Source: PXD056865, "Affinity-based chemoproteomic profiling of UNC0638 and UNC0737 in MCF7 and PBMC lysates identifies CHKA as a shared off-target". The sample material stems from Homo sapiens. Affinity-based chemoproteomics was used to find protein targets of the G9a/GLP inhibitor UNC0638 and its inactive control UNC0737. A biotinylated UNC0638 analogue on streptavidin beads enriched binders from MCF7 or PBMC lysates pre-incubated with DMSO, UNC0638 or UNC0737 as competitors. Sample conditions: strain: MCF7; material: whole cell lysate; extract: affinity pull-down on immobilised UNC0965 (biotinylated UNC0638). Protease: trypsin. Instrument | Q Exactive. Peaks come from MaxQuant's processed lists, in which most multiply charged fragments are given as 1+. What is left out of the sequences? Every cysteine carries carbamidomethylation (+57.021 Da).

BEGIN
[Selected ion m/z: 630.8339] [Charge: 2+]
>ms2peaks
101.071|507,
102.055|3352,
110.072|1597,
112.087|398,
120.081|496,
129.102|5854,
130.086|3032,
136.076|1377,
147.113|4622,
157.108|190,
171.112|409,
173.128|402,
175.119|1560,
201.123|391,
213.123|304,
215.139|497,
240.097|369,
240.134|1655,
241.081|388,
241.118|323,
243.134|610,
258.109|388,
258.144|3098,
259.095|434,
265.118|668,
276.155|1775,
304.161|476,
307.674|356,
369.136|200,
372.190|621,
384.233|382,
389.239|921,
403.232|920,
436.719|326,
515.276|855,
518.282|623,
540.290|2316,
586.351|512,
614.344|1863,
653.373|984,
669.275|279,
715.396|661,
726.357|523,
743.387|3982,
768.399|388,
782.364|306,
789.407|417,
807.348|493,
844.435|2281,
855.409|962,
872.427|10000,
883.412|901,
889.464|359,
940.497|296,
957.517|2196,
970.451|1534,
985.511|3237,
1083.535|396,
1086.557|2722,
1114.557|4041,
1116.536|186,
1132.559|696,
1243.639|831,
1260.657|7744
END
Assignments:
y1 +K 147.113
y2 +E 276.155
y3 +L 389.239
y4 +E 518.282
b3 +RIN 384.233
b4 +M 515.276
b5 +V 614.344
b5²⁺ 307.674
b6 +E 743.387
b7 +E 872.427
b7²⁺ 436.719
b8 +L 985.511
b9 +E 1114.557
y1-H2O 129.102
y1-NH3 130.086
y2-H2O 258.144
y9-H2O 1086.557
b6-NH3 726.357
b7-NH3 855.409
a5 586.351
a7 844.435
a8 957.517
p 1260.657
internal EL-CO 215.139
internal EL 243.134
E immonium 102.055
R-NH3 immonium 112.087
ID: RINMVEELEK
Reliability: 0.99
Lower-ranked matches: nothing close
Mods: none | Calculated mass: 1259.6544 Da | Mass error: -0.9 ppm | Intensity explained: 73% | Cleavages seen: 7 of 9 | From protein: Lysine--tRNA ligase (KARS1, Q15046) | Location: 393-402 | Protein's organism: Homo sapiens | Stretches of unproven order: R1-N3